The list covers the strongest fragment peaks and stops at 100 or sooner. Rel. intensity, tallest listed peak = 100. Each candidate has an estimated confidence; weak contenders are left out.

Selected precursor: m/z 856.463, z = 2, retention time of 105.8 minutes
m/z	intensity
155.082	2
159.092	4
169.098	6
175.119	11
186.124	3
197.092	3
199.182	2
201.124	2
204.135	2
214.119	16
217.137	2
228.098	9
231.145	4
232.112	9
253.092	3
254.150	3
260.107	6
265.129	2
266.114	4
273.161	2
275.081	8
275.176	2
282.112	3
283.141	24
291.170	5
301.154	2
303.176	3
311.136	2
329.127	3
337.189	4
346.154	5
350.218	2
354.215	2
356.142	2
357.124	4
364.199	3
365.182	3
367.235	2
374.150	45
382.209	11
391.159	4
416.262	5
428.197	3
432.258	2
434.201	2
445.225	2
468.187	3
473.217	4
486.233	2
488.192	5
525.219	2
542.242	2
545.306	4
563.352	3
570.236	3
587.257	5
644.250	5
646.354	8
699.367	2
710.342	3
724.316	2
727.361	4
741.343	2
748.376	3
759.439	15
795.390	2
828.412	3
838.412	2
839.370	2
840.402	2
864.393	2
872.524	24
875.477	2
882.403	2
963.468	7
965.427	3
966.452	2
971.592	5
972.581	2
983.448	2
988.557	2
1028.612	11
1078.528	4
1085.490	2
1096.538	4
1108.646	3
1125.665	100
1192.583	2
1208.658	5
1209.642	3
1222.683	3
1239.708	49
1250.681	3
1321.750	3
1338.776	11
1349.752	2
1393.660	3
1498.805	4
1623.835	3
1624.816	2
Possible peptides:
- VNC(+57.02)VNPGVILTELQR [high, 99%]
Molecular formula: C73H126N22O23S
Monoisotopic mass: 1710.9087 Da
Explained intensity: 64%
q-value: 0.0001
Peak labels: 155.082 internal PG; 175.119 y1; 186.124 a2; 197.092 b2-NH3; 214.119 b2; 232.112 internal C(+57.02)V-CO; 254.150 internal PGV; 260.107 internal C(+57.02)V; 275.081 internal NC(+57.02); 303.176 y2; 346.154 a3; 356.142 b3-H2O; 357.124 b3-NH3; 367.235 internal PGVI; 374.150 b3; 416.262 y3; 445.225 a4; 473.217 b4; 488.192 internal NC(+57.02)VN; 545.306 y4; 570.236 b5-NH3; 587.257 b5; 646.354 y5; 724.316 b7-NH3; 741.343 b7; 759.439 y6; 840.402 b8; 872.524 y7; 971.592 y8; 1028.612 y9; 1108.646 y10-NH3; 1125.665 y10; 1222.683 y11-NH3; 1239.708 y11; 1321.750 y12-NH3; 1338.776 y12; 1498.805 y13

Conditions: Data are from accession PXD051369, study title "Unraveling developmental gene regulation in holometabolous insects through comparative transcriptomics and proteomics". Organism: Bombyx mori. Recorded for this sample: material: whole animal; time: egg, freshly laid (white); stage: egg. Protease: trypsin. The spectra come from Orbitrap Exploris 480, and fragmentation was by HCD.